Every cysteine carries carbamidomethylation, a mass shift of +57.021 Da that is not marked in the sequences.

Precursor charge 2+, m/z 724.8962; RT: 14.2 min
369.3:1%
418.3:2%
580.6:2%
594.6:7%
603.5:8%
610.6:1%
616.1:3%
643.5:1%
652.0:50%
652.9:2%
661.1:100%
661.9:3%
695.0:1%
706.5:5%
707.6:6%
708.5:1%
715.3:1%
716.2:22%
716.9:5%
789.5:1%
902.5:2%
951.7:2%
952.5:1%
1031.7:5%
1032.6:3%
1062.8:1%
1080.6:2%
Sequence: VIREYQIERDK
Match confidence: confident
Formula: C63H105N19O20; Precursor mass error: -0.3 ppm; Explained intensity: 39%; Backbone bonds with an ion: 6 of 10; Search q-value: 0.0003; Protein match: Repressor Rok (rok, O34857); Precursor neutral mass: 1447.778 Da
Explained peaks: 369.3 (b3); 418.3 (y3); 594.6 (b9++); 652.0 (b10++); 716.2 (prec-H2O++); 789.5 (b6); 902.5 (b7); 1031.7 (b8); 1032.6 (b8 M+1)

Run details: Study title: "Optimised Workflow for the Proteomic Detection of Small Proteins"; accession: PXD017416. This one is from Bacillus subtilis subsp. subtilis str. 168. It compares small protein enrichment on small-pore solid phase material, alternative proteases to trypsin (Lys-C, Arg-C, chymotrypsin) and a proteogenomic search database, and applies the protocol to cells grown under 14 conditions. Proteins were digested with trypsin. The fragments were produced by CID. Fragment masses are of low resolution, good to about 0.5 m/z.